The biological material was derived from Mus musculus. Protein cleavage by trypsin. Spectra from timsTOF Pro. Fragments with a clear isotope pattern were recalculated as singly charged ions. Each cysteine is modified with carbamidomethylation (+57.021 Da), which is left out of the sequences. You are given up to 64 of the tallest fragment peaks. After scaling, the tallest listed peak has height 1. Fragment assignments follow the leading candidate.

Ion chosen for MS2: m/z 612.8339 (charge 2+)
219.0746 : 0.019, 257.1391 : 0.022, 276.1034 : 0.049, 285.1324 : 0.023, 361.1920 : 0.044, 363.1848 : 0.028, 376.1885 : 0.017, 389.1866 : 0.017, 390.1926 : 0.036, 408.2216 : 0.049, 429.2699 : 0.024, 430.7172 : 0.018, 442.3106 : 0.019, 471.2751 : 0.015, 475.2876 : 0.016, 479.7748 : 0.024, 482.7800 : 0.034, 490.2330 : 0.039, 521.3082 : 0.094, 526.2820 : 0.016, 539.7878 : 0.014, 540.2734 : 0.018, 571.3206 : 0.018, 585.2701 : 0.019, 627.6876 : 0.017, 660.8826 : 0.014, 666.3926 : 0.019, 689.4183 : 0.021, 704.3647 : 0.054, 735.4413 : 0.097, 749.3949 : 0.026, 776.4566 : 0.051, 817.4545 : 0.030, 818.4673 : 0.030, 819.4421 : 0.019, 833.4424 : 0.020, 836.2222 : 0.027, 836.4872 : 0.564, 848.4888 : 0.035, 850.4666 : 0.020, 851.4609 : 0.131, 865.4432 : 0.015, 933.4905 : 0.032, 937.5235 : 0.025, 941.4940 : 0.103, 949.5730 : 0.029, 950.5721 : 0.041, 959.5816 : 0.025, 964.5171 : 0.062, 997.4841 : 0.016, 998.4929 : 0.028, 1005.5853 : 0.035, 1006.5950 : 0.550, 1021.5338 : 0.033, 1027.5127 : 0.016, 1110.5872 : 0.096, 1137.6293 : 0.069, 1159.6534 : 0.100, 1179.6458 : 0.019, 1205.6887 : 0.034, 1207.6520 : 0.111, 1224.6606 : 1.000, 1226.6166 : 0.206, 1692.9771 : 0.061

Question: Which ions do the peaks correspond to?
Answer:
y3 +FNK	408.22
y4 +L	521.31
y5 +K(+86.04)	735.44
y6 +T	836.49
y7 +I	949.57
y7 2+	475.29
y8 +G	1006.60
y9 +M	1137.63
b3 +SMG	276.10
b4 +I	389.19
b5 +T	490.23
b6 +K(+86.04)	704.36
b7 +L	817.45
b8 +F	964.52
b9 2+ +N	539.79
y6-H2O	818.47
a4	361.19
p	1224.66
int(ITK(+86.04))	429.27

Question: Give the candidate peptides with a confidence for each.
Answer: {"SMGITK(+86.04)LFNK": "fairly confident, 90%"}

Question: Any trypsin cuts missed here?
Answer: Zero missed sites.

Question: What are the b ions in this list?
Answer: b3, b4, b5, b6, b7, b8 and b9.

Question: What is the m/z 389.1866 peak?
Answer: m/z 389.1866 corresponds to b4, i.e. the first 4 residues (SMGI), charge 1+.